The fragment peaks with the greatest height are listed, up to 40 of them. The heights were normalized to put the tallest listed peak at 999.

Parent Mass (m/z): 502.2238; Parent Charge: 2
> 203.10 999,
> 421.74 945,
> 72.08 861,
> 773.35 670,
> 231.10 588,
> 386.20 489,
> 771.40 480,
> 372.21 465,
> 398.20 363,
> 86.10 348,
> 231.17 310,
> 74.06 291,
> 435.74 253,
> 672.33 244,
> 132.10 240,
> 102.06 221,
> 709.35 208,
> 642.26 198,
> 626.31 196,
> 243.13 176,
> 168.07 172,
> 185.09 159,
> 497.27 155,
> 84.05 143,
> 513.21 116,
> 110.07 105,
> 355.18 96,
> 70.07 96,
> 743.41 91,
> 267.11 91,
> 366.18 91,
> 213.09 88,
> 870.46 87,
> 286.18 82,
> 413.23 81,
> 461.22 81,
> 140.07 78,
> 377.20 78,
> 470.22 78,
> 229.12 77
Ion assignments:
132.10  y1
398.20  y3
497.27  y4
626.31  y5
773.35  y6
231.10  b2
243.13  y2-H2O
709.35  y6-CH4SO
213.09  b2-H2O
74.06  a1
203.10  a2
470.22  precursor-CH4SO^2
229.12  internal EV
267.11  internal HE
366.18  internal EVH
513.21  internal M[Oxidation]EVH
72.08  Imm-V
84.05  Imm-E-H2O
86.10  Imm-L/I
102.06  Imm-E
110.07  Imm-H
Ranking:
#1 TEM[Oxidation]EVHEL	99%
Mods: oxidation on M3
Chemical formula: C41H66N10O17S
Monoisotopic mass: 1002.4328 Da
Precursor error: +0.2 ppm
Matched intensity: 58%
Taxon: Homo sapiens
Precursor neutral mass: 1002.433 Da
Order not fixed by the main ion series: T1-E2, H6-E7

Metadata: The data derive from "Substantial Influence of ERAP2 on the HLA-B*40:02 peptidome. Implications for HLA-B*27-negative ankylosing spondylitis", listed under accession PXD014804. The biological source of the sample is Homo sapiens. No protease was added before measurement. Spectra were recorded on Q Exactive using HCD fragmentation.